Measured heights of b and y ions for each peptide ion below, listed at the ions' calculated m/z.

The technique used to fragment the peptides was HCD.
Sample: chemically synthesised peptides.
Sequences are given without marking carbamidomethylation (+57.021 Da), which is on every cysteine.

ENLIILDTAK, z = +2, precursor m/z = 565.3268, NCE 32
    1000.604/3 y_9
    886.561/13 y_8
    773.477/59 y_7
    660.393/100 y_6
    547.309/43 y_5
    470.261/4 b_4
    434.225/17 y_4
    357.177/20 b_3
    319.198/16 y_3
    244.093/48 b_2
    218.150/5 y_2
    147.113/36 y_1

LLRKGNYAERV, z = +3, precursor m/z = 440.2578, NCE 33
    936.490/5 y_8
    845.499/1 b_7
    808.395/8 y_7
    751.373/5 y_6
    682.436/23 b_6
    637.330/35 y_5
    603.341/100 y_10 2+
    568.393/16 b_5
    546.799/33 y_9 2+
    523.293/2 b_9 2+
    511.371/8 b_4
    474.267/99 y_4
    468.749/4 y_8 2+
    423.253/5 b_7 2+
    403.230/43 y_3
    383.277/5 b_3
    341.722/7 b_6 2+
    319.169/3 y_5 2+
    284.700/6 b_5 2+
    274.187/14 y_2
    256.189/1 b_4 2+
    237.637/1 y_4 2+
    227.175/3 b_2
    118.086/2 y_1

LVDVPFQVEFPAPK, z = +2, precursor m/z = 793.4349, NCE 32
    1373.710/13 y_12
    1258.683/4 y_11
    1159.615/92 y_10
    1062.562/9 y_9
    915.493/10 y_8
    787.435/11 y_7
    688.366/10 y_6
    629.845/3 y_11 2+
    580.311/18 y_10 2+
    559.324/16 y_5
    427.255/5 b_4
    412.255/25 y_4
    328.187/100 b_3
    315.203/2 y_3
    244.166/18 y_2
    213.160/29 b_2
    147.113/1 y_1

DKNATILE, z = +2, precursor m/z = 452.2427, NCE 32
    756.425/3 b_7
    643.341/35 b_6
    530.257/16 b_5
    429.209/10 b_4
    358.172/8 b_3
    261.145/54 y_2
    244.129/8 b_2
    148.060/100 y_1

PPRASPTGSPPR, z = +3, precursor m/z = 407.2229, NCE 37
    948.490/2 b_10
    869.448/17 y_9
    851.437/6 b_9
    798.410/8 y_8
    764.405/10 b_8
    711.378/19 y_7
    707.383/3 b_7
    614.326/38 y_6
    561.804/97 y_11 2+
    523.275/1 b_11 2+
    513.278/100 y_5
    509.283/68 b_5
    456.257/24 y_4
    422.251/5 b_4
    382.706/3 b_8 2+
    369.224/68 y_3
    356.193/2 y_7 2+
    354.195/4 b_7 2+
    351.214/15 b_3
    303.672/11 b_6 2+
    272.172/37 y_2
    255.145/55 b_5 2+
    211.629/2 b_4 2+
    195.113/8 b_2
    185.116/12 y_3 2+
    175.119/48 y_1

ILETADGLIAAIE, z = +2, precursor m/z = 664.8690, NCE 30
    1068.594/17 b_11
    997.556/25 b_10
    926.519/37 b_9
    813.435/69 b_8
    700.351/24 b_7
    643.330/5 b_6
    403.219/8 y_4
    356.218/9 b_3
    332.182/8 y_3
    261.145/100 y_2
    227.175/40 b_2
    148.060/79 y_1

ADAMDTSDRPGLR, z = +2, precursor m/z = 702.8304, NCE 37
    1230.542/4 b_12
    1117.458/2 b_11
    1016.512/6 y_9
    963.384/8 b_9
    901.485/2 y_8
    807.283/2 b_8
    667.312/5 y_12 2+
    609.798/100 y_11 2+
    605.224/2 b_6
    598.378/15 y_5
    574.280/5 y_10 2+
    508.760/6 y_9 2+
    504.176/4 b_5
    451.246/72 y_8 2+
    442.277/44 y_4
    400.722/5 y_7 2+
    389.149/2 b_4
    345.224/1 y_3
    288.203/3 y_2
    258.108/34 b_3
    187.071/18 b_2
    175.119/37 y_1

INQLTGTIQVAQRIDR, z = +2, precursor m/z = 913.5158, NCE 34
    1651.913/27 b_15
    1256.707/7 y_11
    969.536/13 b_9
    856.974/20 y_15 2+
    799.952/13 y_14 2+
    735.923/7 y_13 2+
    469.277/13 b_4
    403.230/7 y_3
    356.193/73 b_3
    290.146/7 y_2
    228.134/27 b_2
    175.119/100 y_1

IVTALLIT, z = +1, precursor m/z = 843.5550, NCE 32
    724.497/2 b_7
    611.413/37 b_6
    498.329/100 b_5
    385.245/81 b_4
    314.207/15 b_3
    233.150/5 y_2
    213.160/14 b_2

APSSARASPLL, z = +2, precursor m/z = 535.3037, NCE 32
    998.563/10 y_10
    938.505/36 b_10
    901.510/100 y_9
    814.478/27 y_8
    728.369/55 b_8
    727.446/10 y_7
    656.409/5 y_6
    641.337/4 b_7
    570.299/7 b_6
    499.785/76 y_10 2+
    469.756/19 b_10 2+
    429.271/3 y_4
    413.214/42 b_9 2+
    364.688/27 b_8 2+
    343.161/2 b_4
    342.239/22 y_3
    285.653/2 b_6 2+
    256.129/7 b_3
    245.186/4 y_2
    169.097/29 b_2
    132.102/26 y_1